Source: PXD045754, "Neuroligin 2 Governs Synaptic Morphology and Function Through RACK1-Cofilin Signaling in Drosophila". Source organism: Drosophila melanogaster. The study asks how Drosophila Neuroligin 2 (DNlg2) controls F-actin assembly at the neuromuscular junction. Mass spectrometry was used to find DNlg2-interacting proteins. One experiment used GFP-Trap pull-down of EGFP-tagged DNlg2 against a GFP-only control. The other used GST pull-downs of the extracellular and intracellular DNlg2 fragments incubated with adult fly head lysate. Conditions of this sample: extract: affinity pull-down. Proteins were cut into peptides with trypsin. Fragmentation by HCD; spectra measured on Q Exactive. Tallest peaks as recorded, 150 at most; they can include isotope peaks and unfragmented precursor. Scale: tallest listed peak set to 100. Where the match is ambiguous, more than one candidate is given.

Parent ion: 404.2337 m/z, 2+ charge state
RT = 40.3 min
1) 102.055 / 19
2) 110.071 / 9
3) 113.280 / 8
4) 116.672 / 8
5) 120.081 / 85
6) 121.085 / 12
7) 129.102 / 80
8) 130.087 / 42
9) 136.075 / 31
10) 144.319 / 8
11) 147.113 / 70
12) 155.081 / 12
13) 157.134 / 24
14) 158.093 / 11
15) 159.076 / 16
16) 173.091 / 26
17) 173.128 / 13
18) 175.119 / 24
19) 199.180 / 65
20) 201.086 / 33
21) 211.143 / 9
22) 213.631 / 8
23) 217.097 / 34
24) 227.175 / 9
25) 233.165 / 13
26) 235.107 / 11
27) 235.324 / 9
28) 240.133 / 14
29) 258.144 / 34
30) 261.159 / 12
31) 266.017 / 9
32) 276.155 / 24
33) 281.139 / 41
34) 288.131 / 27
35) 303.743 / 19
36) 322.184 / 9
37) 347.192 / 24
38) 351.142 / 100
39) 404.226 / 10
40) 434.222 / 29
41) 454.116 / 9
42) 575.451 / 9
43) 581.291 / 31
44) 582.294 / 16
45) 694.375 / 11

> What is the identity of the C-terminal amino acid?
It is lysine (K).

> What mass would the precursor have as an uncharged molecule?
It comes to 806.453 Da, via (m/z − 1.00728) × 2.

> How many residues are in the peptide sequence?
The peptide has 7 residues.

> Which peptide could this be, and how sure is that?
ILFSAEK (near certain)

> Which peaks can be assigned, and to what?
102.055 E immonium
120.081 F immonium
121.085 F immonium M+1
129.102 y1-H2O
130.087 y1-NH3
147.113 y1
199.180 a2
227.175 b2
258.144 y2-H2O
276.155 y2
347.192 y3
434.222 y4
581.291 y5
582.294 y5 M+1
694.375 y6

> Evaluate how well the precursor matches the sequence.
Calculated m/z: 404.2342; error: -1.2 ppm.

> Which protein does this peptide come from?
Procollagen-lysine,2-oxoglutarate 5-dioxygenase (Plod, Q9VTH0), residues 125 to 131.

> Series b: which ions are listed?
b2.